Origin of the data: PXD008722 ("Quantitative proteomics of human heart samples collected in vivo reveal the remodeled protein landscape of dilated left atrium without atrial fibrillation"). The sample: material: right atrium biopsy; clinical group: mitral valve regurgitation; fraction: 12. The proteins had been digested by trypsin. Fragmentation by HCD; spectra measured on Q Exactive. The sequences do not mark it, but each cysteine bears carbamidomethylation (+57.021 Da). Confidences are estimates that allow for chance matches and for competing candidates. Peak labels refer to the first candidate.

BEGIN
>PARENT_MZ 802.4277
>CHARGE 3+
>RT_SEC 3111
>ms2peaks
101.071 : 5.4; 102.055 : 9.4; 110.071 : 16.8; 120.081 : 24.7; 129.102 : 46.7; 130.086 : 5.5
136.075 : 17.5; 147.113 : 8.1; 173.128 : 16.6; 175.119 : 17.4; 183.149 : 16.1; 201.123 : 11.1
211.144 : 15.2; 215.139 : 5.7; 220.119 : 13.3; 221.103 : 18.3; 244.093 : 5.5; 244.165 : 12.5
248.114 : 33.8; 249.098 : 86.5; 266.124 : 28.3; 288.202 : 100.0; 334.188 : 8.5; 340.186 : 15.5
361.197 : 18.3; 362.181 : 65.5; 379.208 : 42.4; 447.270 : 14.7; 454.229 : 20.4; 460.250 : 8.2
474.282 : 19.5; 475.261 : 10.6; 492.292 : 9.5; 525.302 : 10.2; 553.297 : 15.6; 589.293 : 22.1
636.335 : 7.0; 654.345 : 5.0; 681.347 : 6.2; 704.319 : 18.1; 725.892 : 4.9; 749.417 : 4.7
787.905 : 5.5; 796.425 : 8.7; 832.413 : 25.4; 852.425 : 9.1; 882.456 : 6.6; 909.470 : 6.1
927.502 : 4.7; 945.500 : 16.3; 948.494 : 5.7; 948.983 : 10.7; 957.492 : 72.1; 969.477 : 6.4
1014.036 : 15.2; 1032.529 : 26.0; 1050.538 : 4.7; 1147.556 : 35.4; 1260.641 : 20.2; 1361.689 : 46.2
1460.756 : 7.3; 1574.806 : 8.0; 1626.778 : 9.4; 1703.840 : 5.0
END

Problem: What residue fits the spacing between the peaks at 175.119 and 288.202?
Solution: The residue mass of leucine or isoleucine (L/I) is 113.084, which matches the gap of 113.083.

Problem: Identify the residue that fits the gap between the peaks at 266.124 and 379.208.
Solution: Taking the difference yields 113.084, in agreement with leucine or isoleucine (L/I), residue mass 113.084.

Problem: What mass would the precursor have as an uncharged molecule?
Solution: From (m/z − 1.00728) × 3 we get 2404.261 Da.

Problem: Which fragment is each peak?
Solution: 175.119 (y1 +R), 288.202 (y2 +L), 460.250 (y4 +GD), 589.293 (y5 +E), 704.319 (y6 +D), 832.413 (y7 +K), 1032.529 (y9 +SI), 1147.556 (y10 +D), 1260.641 (y11 +I), 1361.689 (y12 +T), 681.347 (y12^2+), 1574.806 (y14 +NV), 787.905 (y14^2+), 1703.840 (y15 +E), 852.425 (y15^2+), 957.492 (y17^2+ +PL), 1014.036 (y18^2+ +I), 266.124 (b2 +QH), 379.208 (b3 +I), 492.292 (b4 +I), 948.494 (y17-H2O^2+), 948.983 (y17-NH3^2+), 248.114 (b2-H2O), 249.098 (b2-NH3), 361.197 (b3-H2O), 362.181 (b3-NH3), 474.282 (b4-H2O), 475.261 (b4-NH3), 927.502 (b8-H2O), 1050.538 (b19-H2O^2+), 101.071 (a1), 796.425 (prec-H2O^3+), 173.128 (internal VT-CO), 183.149 (internal IP-CO), 201.123 (internal VT), 211.144 (internal IP), 215.139 (internal TI), 244.093 (internal EN), 340.186 (internal PLE), 454.229 (internal PLEN), 553.297 (internal PLENV), 654.345 (internal PLENVT), 102.055 (imm. E), 110.071 (imm. H)

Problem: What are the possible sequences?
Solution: QHIIPLENVTIDSIKDEGDLR
Confidence in the match: near certain

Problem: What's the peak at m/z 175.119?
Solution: The peak at m/z 175.119 is y1: the last residue (R), charge 1+.

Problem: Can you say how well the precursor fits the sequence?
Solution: Calculated m/z 802.4272 implies an error of +0.6 ppm.